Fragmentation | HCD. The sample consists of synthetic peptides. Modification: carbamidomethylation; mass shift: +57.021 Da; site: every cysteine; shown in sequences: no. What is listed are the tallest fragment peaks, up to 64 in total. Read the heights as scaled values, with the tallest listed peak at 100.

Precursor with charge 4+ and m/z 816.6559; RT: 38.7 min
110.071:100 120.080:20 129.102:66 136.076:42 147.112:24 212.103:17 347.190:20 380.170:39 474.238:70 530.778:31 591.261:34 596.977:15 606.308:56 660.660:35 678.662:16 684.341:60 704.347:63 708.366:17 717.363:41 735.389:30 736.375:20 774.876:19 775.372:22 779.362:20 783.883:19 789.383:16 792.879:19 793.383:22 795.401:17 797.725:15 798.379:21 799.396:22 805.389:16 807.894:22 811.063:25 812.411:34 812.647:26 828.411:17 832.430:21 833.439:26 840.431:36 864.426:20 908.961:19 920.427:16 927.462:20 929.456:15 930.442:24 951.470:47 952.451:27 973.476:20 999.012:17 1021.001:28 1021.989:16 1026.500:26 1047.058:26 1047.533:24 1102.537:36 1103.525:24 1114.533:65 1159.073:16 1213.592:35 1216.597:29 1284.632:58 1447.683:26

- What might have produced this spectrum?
  HGANPNLKDIYGNTALHYAVYSESTSLAEK
Confidence: secure

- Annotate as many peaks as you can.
  110.071	imm(H)
474.238	b9(2+)
129.102	y1-H2O
1114.533	y10
704.347	b7
684.341	b19(3+)
1284.632	y12
606.308	b17(3+)
951.470	y9
136.076	imm(Y)
717.363	b20(3+)
380.170	b4
1102.537	y20(2+)
840.431	b16(2+)
660.660	b18(3+)
1213.592	y11
812.411	prec-NH3(4+)
591.261	b6
530.778	b10(2+)
735.389	y7
1216.597	y22(2+)
1021.001	y19(2+)
1447.683	y13
147.112	y1
930.442	b9-NH3
775.372	b15-NH3(2+)
793.383	y14(2+) iso1
832.430	b8
864.426	y8
347.190	y3
774.876	b15-H2O(2+)
783.883	b15(2+)
792.879	y14(2+)
908.961	b17(2+)
212.103	NP internal
1159.073	y21(2+)
929.456	b9-H2O

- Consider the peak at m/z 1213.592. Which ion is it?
  Identity of m/z 1213.592: y11 - the last 11 residues (VYSESTSLAEK), charge 1+.

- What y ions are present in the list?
  y1, y3, y7, y8, y9, y10, y11, y12, y13, y14, y19, y20, y21 and y22.